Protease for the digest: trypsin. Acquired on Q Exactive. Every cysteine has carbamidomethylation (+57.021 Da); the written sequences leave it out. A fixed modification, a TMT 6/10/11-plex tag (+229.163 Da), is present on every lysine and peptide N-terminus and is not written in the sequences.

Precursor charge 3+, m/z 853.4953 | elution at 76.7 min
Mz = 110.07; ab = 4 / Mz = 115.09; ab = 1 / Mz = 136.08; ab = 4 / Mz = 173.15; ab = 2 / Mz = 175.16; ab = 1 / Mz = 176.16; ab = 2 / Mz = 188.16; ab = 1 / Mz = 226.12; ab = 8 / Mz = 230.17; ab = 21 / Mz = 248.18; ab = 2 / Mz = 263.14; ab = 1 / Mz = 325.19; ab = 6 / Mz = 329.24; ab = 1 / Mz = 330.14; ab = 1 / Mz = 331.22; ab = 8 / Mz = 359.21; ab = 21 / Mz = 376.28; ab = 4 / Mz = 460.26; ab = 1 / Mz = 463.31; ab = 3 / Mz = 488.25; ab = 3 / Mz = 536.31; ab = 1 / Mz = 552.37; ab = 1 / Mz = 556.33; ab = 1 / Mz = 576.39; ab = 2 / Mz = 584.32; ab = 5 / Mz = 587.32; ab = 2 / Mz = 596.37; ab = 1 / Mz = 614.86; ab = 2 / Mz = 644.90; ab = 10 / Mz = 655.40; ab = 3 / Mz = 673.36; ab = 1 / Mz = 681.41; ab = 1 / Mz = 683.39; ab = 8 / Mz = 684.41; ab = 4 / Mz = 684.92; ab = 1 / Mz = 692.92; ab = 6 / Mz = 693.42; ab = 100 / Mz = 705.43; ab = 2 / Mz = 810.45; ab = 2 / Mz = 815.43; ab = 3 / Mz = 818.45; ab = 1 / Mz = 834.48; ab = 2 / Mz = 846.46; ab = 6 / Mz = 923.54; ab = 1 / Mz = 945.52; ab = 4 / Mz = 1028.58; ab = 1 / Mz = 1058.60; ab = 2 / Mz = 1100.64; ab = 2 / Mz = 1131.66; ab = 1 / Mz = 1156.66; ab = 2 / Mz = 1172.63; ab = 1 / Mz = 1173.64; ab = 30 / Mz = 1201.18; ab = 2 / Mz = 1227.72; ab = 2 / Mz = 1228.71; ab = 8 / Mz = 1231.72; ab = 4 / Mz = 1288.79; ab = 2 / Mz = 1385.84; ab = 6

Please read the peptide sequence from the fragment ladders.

Given a precursor m/z of 853.4953 and a charge of 3+, the neutral mass equals 2557.464 Da.

y series | from C-terminus | start H2O + H+ (19.018):
y1 376.28: +357.26 = K(+229.16)
y2 463.31: +87.03 = S
y3 576.39: +113.08 = L/I
y4 705.43: +129.04 = E
y5 834.48: +129.05 = E
y7 1288.79: +454.31 = maybe K(+229.16) + P; order not shown
y8 1385.84: +97.05 = P
Between the last y ion and the whole peptide (MH+): 1172.63 = an unread stretch

b series, read from the N-terminus, starting from a proton (1.007):
b1 359.21: +358.20 = E with the terminal +229.16
b3 584.32: +225.11 = maybe P + Q; order not shown
b4 683.39: +99.07 = V
b5 846.46: +163.07 = Y
b6 945.52: +99.06 = V
b7 1058.60: +113.08 = L/I
b8 1173.64: +115.04 = D

Reading, N- to C-terminus: E{225.11}VYVLDP{454.31}EELSK (unresolved stretches are given as masses). I and L are not distinguished.

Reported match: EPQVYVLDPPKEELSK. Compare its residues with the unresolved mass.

225.11: PQ, 225.111 by calculation
454.31: PK(tmt), 454.311 by calculation
Its calculated mass is 2557.461 Da, and the precursor gives 2557.464.

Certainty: confident, 99%
Fragment assignments: y8^2+ = 693.42, b8 = 1173.64, cleaved tag = 230.17, b1 = 359.21, y7^2+ = 644.90, internal PQ = 226.12, a1 = 331.22, b4 = 683.39, internal PQV = 325.19, b5 = 846.46, y8 = 1385.84, b3 = 584.32, imm(Y) = 136.08, b6 = 945.52, y1 = 376.28, a4 = 655.40, internal PQVY = 488.25, y2 = 463.31, y3 = 576.39, y5 = 834.48, b7 = 1058.60, y15^2+ = 1100.64, internal PPKEE = 810.45, y4 = 705.43, internal PQVYV = 587.32, y7 = 1288.79, y6^2+ = 596.37, internal PPKE = 681.41, internal VY = 263.14, a3 = 556.33, internal PPK = 552.37, internal PPKEEL = 923.54